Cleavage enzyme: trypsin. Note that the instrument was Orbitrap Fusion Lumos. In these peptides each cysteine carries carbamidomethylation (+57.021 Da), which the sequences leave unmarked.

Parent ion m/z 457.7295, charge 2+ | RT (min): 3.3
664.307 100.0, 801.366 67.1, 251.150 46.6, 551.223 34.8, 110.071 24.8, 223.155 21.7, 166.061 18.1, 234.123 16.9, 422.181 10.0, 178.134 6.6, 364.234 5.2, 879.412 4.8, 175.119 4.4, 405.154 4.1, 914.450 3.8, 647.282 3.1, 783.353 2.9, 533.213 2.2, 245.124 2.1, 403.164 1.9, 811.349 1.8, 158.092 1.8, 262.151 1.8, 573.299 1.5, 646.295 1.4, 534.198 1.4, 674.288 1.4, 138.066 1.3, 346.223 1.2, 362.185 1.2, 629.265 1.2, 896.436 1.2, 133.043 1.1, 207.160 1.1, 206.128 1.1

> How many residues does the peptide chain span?
7 amino acid residues.

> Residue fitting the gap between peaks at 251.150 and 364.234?
Taking the difference yields 113.084, in agreement with leucine or isoleucine (L/I), residue mass 113.084.

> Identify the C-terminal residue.
R, arginine.

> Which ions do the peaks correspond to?
y1 175.119, y2 262.151, y3 422.181, y4 551.223, y5 664.307, y6 801.366, b2 251.150, b3 364.234, y1-NH3 158.092, y2-NH3 245.124, y3-NH3 405.154, y4-H2O 533.213, y4-NH3 534.198, y5-H2O 646.295, y5-NH3 647.282, y6-H2O 783.353, b3-H2O 346.223, a2 223.155, precursor 914.450, int(LEC) 403.164, Imm-H 110.071, Imm-C(cam) 133.043

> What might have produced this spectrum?
LHLECSR, secure

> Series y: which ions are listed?
y1, y2, y3, y4, y5 and y6.

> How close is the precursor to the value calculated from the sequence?
The error is +0.5 ppm relative to the theoretical m/z of 457.7293.